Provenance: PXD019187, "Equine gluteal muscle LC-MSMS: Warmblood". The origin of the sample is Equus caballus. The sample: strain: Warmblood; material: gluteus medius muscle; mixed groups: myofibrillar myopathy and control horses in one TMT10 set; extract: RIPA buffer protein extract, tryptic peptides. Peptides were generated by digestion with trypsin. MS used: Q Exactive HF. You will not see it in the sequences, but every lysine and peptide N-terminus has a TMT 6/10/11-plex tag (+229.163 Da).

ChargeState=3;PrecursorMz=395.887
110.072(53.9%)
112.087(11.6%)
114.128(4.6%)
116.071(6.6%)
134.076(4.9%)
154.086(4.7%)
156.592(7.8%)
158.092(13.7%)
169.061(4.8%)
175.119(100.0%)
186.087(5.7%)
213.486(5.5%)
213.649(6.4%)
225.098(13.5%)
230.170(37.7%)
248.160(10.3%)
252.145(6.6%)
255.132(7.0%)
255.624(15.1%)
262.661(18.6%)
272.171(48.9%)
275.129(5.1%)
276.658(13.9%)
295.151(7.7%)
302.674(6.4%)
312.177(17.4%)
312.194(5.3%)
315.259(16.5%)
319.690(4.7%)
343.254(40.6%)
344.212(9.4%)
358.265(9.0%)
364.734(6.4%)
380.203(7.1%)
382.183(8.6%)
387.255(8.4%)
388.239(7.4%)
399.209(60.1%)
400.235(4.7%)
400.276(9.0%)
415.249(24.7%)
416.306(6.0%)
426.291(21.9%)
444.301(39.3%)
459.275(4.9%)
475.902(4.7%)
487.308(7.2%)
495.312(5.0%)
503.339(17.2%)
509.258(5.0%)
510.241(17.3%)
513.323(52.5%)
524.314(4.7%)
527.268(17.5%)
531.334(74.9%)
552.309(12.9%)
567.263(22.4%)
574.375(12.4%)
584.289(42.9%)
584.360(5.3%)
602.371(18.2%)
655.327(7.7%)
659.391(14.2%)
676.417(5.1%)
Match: LTSAGQSHR [0.99]
Formula: C46[13C]4H85N16[15N]O16 | Backbone bonds with an ion: 8 of 8 | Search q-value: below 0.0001 | Protein match: Myopalladin (MYPN, F7CVQ7) | Protein positions: 1043-1051
Labelled peaks:
175.119: y1 +R
312.177: y2 +H
156.592: y2++
399.209: y3 +S
527.268: y4 +Q
584.289: y5 +G
655.327: y6 +A
343.254: b1 +L
444.301: b2 +T
531.334: b3 +S
602.371: b4 +A
659.391: b5 +G
158.092: y1-NH3
295.151: y2-NH3
382.183: y3-NH3
509.258: y4-H2O
510.241: y4-NH3
255.132: y4-H2O++
255.624: y4-NH3++
567.263: y5-NH3
426.291: b2-H2O
513.323: b3-H2O
584.360: b4-H2O
315.259: a1
416.306: a2
503.339: a3
574.375: a4
186.087: int GQ
225.098: int SH
110.072: immonium H
112.087: immonium R-NH3
230.170: intact tag